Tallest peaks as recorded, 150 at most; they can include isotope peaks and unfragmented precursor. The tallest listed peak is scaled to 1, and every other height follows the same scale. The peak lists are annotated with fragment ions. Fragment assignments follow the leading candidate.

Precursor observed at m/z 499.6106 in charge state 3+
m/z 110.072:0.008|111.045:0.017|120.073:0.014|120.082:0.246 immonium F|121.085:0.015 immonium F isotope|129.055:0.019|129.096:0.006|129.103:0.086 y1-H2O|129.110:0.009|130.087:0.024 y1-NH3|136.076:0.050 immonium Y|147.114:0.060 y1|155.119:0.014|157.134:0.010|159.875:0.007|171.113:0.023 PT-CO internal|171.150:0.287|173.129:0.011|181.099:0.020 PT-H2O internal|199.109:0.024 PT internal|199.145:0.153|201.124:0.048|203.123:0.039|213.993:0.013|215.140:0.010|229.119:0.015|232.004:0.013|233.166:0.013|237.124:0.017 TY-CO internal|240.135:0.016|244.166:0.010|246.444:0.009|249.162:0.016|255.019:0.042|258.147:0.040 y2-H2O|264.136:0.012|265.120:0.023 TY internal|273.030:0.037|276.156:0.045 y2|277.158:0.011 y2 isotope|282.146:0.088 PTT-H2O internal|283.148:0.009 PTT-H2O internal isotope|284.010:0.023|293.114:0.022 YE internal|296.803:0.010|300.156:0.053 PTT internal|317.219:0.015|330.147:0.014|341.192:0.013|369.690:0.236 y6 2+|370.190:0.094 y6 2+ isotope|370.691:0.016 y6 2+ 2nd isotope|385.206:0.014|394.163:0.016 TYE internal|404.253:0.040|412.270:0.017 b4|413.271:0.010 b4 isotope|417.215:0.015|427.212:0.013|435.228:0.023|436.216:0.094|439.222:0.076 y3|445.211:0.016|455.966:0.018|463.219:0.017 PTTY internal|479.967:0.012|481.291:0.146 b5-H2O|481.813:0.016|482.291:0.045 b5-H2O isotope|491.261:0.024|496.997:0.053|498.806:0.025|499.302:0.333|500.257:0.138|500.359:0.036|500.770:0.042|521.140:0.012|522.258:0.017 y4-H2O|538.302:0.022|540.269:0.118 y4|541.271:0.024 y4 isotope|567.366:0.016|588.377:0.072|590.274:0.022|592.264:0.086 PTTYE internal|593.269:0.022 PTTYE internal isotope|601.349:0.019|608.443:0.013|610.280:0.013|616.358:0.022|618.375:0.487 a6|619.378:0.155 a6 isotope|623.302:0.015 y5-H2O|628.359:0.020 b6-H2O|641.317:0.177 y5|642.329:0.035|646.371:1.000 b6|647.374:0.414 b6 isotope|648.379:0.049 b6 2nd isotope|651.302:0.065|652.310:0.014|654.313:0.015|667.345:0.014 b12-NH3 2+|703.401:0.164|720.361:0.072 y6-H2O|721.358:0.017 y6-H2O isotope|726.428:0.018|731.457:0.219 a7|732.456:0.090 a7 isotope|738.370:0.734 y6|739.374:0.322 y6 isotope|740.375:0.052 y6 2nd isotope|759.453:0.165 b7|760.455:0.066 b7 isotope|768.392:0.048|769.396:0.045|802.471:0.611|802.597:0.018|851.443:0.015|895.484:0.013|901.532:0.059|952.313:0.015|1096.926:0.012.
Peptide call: RLAASFIPTTYEK
Estimated probability: 99%
Intensity explained: 65% | Source protein: Sphingomyelin phosphodiesterase 3 (SMPD3, Q9NY59) | Protein positions: 33-45 | Measured neutral mass: 1495.810 Da | Order not fixed by the main ion series: R1-A4, S5-F6

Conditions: The sample was prepared from Homo sapiens. Spectra were acquired by HCD fragmentation.